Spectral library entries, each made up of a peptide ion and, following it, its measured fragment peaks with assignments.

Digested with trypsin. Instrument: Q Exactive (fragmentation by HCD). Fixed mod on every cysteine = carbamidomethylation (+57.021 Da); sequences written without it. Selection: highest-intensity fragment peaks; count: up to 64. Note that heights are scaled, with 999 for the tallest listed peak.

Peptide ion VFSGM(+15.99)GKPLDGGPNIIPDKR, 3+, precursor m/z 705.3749
173.128 : 75,
175.119 : 188 y1,
183.149 : 41,
186.124 : 113 internal GK,
187.144 : 38,
201.123 : 95,
205.064 : 24 internal GM(+15.99),
207.113 : 24 internal FS-CO,
212.103 : 102 internal PN,
213.087 : 24 internal PD,
219.149 : 667 a2,
235.107 : 35 internal FS,
247.144 : 234 b2,
258.151 : 39 y4++,
269.161 : 27,
285.119 : 24,
286.187 : 30 y2-NH3,
292.096 : 56 internal SGM(+15.99),
300.192 : 66,
303.214 : 999 y2,
325.187 : 57 internal PNI,
326.171 : 45 internal PLD,
333.159 : 51 internal M(+15.99)GK,
334.177 : 38 b3,
341.182 : 24 internal PDK,
349.118 : 45 internal SGM(+15.99)G,
413.214 : 43,
418.242 : 26 y3,
476.783 : 84 y8++,
477.213 : 49,
498.268 : 31 y4-NH3,
515.294 : 558 y4,
538.233 : 29 b5,
623.323 : 31,
628.378 : 260 y5,
638.359 : 25,
651.302 : 24,
687.325 : 29 b14++,
687.830 : 32 b14++ isotope,
696.384 : 79 y13++,
723.348 : 27 b7,
738.377 : 27,
741.461 : 107 y6,
764.394 : 32,
788.945 : 24 y15++,
789.445 : 28 y15++ isotope,
802.378 : 39,
855.505 : 71 y7,
891.473 : 32,
893.978 : 26,
902.490 : 94 y18-CH4SO++,
916.416 : 29,
926.482 : 40,
934.488 : 151 y18++,
952.557 : 54 y8,
1012.512 : 37,
1066.601 : 116 y10,
1089.554 : 26,
1127.516 : 31,
1162.555 : 39 b12,
1181.628 : 47 y11,
1374.737 : 31 y13-NH3,
1375.756 : 23,
1391.766 : 242 y13
Confidence: 99%

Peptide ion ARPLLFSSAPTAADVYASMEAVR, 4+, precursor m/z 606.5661
171.112 : 196 internal AV,
175.119 : 271 y1,
181.097 : 220 internal PT-H2O,
183.149 : 106 internal PL-CO,
191.084 : 85,
199.107 : 190 internal PT,
199.180 : 331 internal LL-CO,
201.123 : 117,
207.112 : 107 internal FS-CO,
211.119 : 163 b2-NH3,
211.144 : 115 internal PL,
227.175 : 66 internal LL,
228.145 : 129 b2,
235.107 : 83 internal FS,
252.134 : 231 internal APT-H2O,
258.108 : 80 internal AAD,
270.144 : 171 internal APT,
274.187 : 81 y2,
286.118 : 80,
339.202 : 97,
341.181 : 148 internal APTA,
345.224 : 299 y3,
349.721 : 178 b6++,
359.155 : 62 internal TAAD,
384.231 : 69 b7-H2O++,
408.719 : 76,
410.203 : 106,
418.742 : 166,
427.747 : 92 b8-H2O++,
438.198 : 182,
438.281 : 163 b4,
441.249 : 68,
456.208 : 593 internal PTAAD,
463.266 : 102 b9-H2O++,
474.266 : 539 y4,
523.370 : 160 a5,
541.334 : 64,
551.366 : 852 b5,
555.277 : 174 internal PTAADV,
670.439 : 87 a6,
692.338 : 999 y6,
698.433 : 292 b6,
718.339 : 73,
722.370 : 82,
745.364 : 73 y7-H2O,
763.375 : 770 y7,
767.456 : 107 b7-H2O,
785.465 : 108 b7,
844.502 : 82 a8,
854.487 : 360 b8-H2O,
872.498 : 202 b8,
908.429 : 67 y8-H2O,
915.540 : 312 a9,
925.524 : 66 b9-H2O,
926.438 : 564 y8,
943.534 : 536 b9,
985.439 : 266,
1025.507 : 178 y9,
1140.534 : 174 y10,
1211.572 : 147 y11,
1282.608 : 155 y12,
1383.654 : 89 y13,
1398.734 : 93 b14,
1399.739 : 101 b14 isotope
Confidence: 99%